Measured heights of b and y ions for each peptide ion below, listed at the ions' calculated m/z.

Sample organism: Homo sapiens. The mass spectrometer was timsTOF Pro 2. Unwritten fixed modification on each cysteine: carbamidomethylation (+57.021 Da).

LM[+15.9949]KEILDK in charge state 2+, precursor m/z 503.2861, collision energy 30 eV
<pre>
261.127 = 69 (b2)
262.140 = 72 (y2)
375.224 = 100 (y3)
518.264 = 73 (b4)
617.350 = 90 (y5)
744.432 = 93 (b6)
745.445 = 56 (y6)
859.459 = 30 (b7)
892.481 = 79 (y7)
</pre>

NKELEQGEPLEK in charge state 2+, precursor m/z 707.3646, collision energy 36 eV
<pre>
243.145 = 70 (b2)
372.188 = 32 (b3)
485.272 = 100 (b4)
486.292 = 40 (y4)
615.335 = 61 (y5)
799.394 = 16 (b7)
800.415 = 62 (y7)
928.437 = 48 (b8)
929.457 = 35 (y8)
1042.542 = 39 (y9)
1171.584 = 57 (y10)
</pre>

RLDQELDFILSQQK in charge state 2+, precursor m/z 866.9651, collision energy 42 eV
<pre>
275.171 = 32 (y2)
385.219 = 45 (b3)
403.230 = 54 (y3)
490.262 = 100 (y4)
603.346 = 44 (y5)
642.321 = 44 (b5)
716.430 = 22 (y6)
755.405 = 57 (b6)
863.499 = 50 (y7)
870.432 = 42 (b7)
1017.500 = 13 (b8)
1091.609 = 32 (y9)
1130.584 = 30 (b9)
1220.652 = 36 (y10)
1243.668 = 31 (b10)
1348.711 = 35 (y11)
1458.759 = 21 (b12)
</pre>

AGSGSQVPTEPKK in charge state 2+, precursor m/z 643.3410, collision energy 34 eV
<pre>
372.261 = 85 (y3)
587.278 = 100 (b7)
699.404 = 64 (y6)
914.421 = 68 (b10)
1139.569 = 72 (b12)
</pre>

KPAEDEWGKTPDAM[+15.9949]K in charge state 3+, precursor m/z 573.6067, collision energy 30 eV
<pre>
365.185 = 49 (y3)
525.258 = 66 (y9++)
541.262 = 47 (b5)
571.777 = 39 (b10++)
577.265 = 79 (y5)
670.304 = 68 (b6)
678.313 = 27 (y6)
713.336 = 100 (b13++)
786.854 = 30 (b14++)
795.859 = 85 (y14++)
806.408 = 61 (y7)
856.384 = 53 (b7)
863.429 = 36 (y8)
913.405 = 37 (b8)
1041.500 = 55 (b9)
</pre>

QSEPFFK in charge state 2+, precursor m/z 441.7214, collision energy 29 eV
<pre>
294.181 = 29 (y2)
441.250 = 30 (y3)
442.193 = 13 (b4)
538.302 = 100 (y4)
589.262 = 17 (b5)
667.345 = 18 (y5)
736.330 = 15 (b6)
754.377 = 19 (y6)
</pre>

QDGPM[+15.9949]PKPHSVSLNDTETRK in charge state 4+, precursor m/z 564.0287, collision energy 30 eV
<pre>
317.680 = 100 (y5++)
404.262 = 68 (y3)
432.215 = 91 (y7++)
533.304 = 86 (y4)
634.352 = 73 (y5)
639.301 = 58 (b12++)
749.379 = 92 (y6)
854.952 = 56 (y15++)
863.422 = 7 (y7)
976.506 = 98 (y8)
1004.462 = 64 (b9)
1063.538 = 35 (y9)
</pre>

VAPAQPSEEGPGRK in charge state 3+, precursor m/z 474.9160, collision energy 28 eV
<pre>
322.180 = 79 (y6++)
457.288 = 53 (y4)
478.743 = 100 (y9++)
514.310 = 87 (y5)
542.773 = 54 (y10++)
578.291 = 88 (y11++)
626.818 = 67 (y12++)
643.352 = 64 (y6)
662.336 = 66 (y13++)
772.395 = 33 (y7)
780.389 = 36 (b8)
859.427 = 41 (y8)
956.480 = 60 (y9)
1084.538 = 19 (y10)
1155.575 = 46 (y11)
</pre>

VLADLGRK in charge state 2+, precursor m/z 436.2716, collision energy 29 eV
<pre>
360.235 = 58 (y3)
473.319 = 49 (y4)
588.346 = 42 (y5)
659.383 = 100 (y6)
772.468 = 43 (y7)
</pre>

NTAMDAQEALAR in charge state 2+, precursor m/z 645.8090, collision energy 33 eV
<pre>
430.277 = 47 (y4)
559.320 = 100 (y5)
604.240 = 52 (b6)
687.378 = 81 (y6)
758.416 = 32 (y7)
861.341 = 76 (b8)
873.442 = 86 (y8)
1004.483 = 89 (y9)
1075.520 = 57 (y10)
</pre>

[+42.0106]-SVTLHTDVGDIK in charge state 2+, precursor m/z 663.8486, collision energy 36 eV
<pre>
260.197 = 56 (y2)
330.166 = 69 (b3)
432.245 = 63 (y4)
531.314 = 52 (y5)
580.309 = 100 (b5)
646.341 = 42 (y6)
747.388 = 13 (y7)
796.384 = 37 (b7)
884.447 = 69 (y8)
895.452 = 39 (b8)
952.473 = 54 (b9)
1067.500 = 62 (b10)
1098.579 = 83 (y10)
1180.584 = 54 (b11)
1197.647 = 39 (y11)
</pre>

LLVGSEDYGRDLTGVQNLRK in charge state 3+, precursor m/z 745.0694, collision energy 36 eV
<pre>
303.214 = 40 (y2)
383.265 = 9 (b4)
514.814 = 75 (y9++)
530.341 = 40 (y4)
658.399 = 37 (y5)
678.889 = 50 (y12++)
760.421 = 45 (y13++)
814.489 = 26 (y7)
882.455 = 63 (y15++)
915.537 = 36 (y8)
925.971 = 30 (y16++)
954.482 = 100 (y17++)
1004.016 = 86 (y18++)
1060.558 = 61 (y19++)
1356.771 = 31 (y12)
1419.711 = 12 (b13)
</pre>